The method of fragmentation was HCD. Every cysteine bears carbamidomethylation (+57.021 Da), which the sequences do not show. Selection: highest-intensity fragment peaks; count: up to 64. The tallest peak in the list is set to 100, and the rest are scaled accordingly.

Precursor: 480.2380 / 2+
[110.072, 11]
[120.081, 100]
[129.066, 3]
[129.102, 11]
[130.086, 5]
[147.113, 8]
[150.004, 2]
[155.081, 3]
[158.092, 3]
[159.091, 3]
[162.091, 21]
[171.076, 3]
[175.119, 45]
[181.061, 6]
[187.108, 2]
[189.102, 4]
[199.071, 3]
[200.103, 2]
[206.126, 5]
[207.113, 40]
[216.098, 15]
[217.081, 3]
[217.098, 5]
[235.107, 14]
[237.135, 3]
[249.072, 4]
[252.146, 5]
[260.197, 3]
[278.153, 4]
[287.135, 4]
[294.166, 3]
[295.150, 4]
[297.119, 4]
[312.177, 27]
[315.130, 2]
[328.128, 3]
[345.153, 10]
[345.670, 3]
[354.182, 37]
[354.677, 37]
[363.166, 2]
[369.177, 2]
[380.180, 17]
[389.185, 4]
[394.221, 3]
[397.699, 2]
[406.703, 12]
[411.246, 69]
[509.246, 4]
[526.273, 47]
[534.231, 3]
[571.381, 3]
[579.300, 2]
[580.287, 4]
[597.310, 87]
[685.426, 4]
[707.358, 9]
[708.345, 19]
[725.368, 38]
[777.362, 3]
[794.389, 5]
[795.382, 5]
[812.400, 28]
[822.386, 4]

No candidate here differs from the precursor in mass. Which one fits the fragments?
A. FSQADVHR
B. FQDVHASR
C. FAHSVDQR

Selected: A, FSQADVHR. The number of matched b and y ions is 10 for A, 3 for B and 3 for C.

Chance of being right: 99%
Fragment assignments:
175.119	y1+
312.177	y2+
411.246	y3+
526.273	y4+
597.310	y5+
725.368	y6+
812.400	y7+
406.703	y7++
235.107	b2+
363.166	b3+
158.092	y1-NH3+
294.166	y2-H2O+
295.150	y2-NH3+
394.221	y3-NH3+
509.246	y4-NH3+
579.300	y5-H2O+
580.287	y5-NH3+
707.358	y6-H2O+
708.345	y6-NH3+
354.182	y6-H2O++
354.677	y6-NH3++
794.389	y7-H2O+
397.699	y7-H2O++
217.098	b2-H2O+
345.153	b3-H2O+
207.113	a2+
200.103	int QA
216.098	int SQ
237.135	int VH
287.135	int SQA
315.130	int QAD
110.072	imm H
120.081	imm F